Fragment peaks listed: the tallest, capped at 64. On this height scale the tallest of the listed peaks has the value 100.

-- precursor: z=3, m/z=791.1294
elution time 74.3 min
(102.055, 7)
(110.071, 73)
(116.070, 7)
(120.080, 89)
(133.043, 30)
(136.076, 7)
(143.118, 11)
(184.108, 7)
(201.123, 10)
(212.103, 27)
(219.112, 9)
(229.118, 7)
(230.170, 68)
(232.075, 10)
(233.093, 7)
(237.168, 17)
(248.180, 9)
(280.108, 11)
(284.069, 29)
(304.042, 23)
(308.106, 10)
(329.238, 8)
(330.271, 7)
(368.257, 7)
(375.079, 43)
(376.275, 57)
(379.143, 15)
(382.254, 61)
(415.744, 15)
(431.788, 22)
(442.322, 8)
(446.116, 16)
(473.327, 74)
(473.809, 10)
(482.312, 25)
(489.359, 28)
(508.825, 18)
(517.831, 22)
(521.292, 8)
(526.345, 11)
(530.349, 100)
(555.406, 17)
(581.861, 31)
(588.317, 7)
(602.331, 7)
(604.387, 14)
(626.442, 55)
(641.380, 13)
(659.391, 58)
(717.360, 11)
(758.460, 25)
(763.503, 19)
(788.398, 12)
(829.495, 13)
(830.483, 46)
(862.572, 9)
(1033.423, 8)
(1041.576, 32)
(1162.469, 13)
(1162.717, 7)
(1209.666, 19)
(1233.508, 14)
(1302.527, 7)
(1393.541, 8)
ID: (+229.16)-VILAHVTAQPAPNPEDLK(+229.16)
Probability: 0.99
Mods: a TMT 6/10/11-plex tag on the N-terminus and a TMT 6/10/11-plex tag on K18; Formula: C102[13C]8H181N25[15N]2O30; Monoisotopic mass: 2370.3677 Da; Error: -0.5 ppm; Explained intensity: 49%; Bond coverage: 14 of 17; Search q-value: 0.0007; Cleavage: one end was not made by the enzyme
Explained peaks: 376.28 y1 | 489.36 y2 | 604.39 y3 | 830.48 y5 | 415.74 y5(2+) | 1041.58 y7 | 521.29 y7(2+) | 1209.67 y9 | 329.24 b1 | 442.32 b2 | 555.41 b3 | 626.44 b4 | 763.50 b5 | 382.25 b5(2+) | 862.57 b6 | 431.79 b6(2+) | 482.31 b7(2+) | 517.83 b8(2+) | 1162.72 b9 | 581.86 b9(2+) | 508.83 b8-H2O(2+) | 184.11 internal PN-CO | 201.12 internal VT | 212.10 internal PN | 229.12 internal DL | 102.06 imm(E) | 110.07 imm(H) | 230.17 intact tag

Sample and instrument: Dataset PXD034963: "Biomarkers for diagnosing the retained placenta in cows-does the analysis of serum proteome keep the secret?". The sample was sourced from Bos taurus. The study asked whether the serum proteome of dairy cows reveals biomarkers of retained placenta. Serum collected 12-24 h after calving from 9 cows with retained placenta and 6 with physiologic puerperium was compared by TMT-labelled LC-MS/MS, with each run holding five samples plus a pooled internal standard. The sample: material: serum; time: 12-24 h after calving; mixed groups: retained placenta and physiologic puerperium samples plus pooled internal standard. Enzyme: trypsin. For these measurements the instrument was Q Exactive.